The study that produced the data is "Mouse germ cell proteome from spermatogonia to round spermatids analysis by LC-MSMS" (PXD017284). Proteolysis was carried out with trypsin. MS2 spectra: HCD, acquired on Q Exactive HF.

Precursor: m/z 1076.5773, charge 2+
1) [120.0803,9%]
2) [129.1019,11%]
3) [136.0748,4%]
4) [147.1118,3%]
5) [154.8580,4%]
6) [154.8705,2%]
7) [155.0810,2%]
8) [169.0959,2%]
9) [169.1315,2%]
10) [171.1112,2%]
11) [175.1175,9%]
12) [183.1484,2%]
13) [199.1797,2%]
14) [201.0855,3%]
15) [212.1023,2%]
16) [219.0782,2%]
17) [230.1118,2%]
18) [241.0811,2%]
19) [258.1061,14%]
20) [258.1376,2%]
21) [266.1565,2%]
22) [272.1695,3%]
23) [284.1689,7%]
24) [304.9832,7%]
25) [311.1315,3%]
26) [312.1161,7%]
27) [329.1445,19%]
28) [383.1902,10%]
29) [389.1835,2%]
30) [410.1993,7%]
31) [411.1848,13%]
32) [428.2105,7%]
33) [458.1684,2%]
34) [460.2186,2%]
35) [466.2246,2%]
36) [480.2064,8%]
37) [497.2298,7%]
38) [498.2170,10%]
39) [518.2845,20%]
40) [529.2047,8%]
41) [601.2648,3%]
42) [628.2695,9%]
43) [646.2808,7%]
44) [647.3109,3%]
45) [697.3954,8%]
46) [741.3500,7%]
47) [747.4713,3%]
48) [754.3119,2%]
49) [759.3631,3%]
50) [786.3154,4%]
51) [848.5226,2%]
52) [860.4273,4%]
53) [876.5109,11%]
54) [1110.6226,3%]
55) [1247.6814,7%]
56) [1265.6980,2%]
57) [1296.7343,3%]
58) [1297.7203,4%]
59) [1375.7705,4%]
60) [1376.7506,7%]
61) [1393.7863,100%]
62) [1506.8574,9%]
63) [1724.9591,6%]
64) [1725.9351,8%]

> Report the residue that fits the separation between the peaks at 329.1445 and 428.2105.
Delta = 99.0660; match: valine (V) (residue mass 99.0684).

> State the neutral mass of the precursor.
That works out to 2151.140 Da: (m/z − 1.00728) × 2.

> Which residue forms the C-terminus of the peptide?
The residue is lysine (K).

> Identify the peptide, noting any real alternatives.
{"QEAVSMIPPLLLNVEPHHK": "99%"}

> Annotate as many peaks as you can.
y1-H2O	129.10
y1	147.11
int AV	171.11
int EA	201.09
int SM	219.08
a2	230.11
b2-NH3	241.08
b2	258.11
y2-H2O	266.16
y2	284.17
b3-H2O	311.13
b3-NH3	312.12
b3	329.14
int AVSM	389.18
b4-H2O	410.20
b4-NH3	411.18
b4	428.21
b5-H2O	497.23
b5-NH3	498.22
y4	518.28
b6-H2O	628.27
b6	646.28
y12^2	697.40
b7-H2O	741.35
b7	759.36
y7	860.43
y11	1296.73
y12-H2O	1375.77
y12-NH3	1376.75
y12	1393.79
y13	1506.86

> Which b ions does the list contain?
b2, b3, b4, b6 and b7.

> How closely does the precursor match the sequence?
m/z (calc) = 1076.5828; error = -5.1 ppm.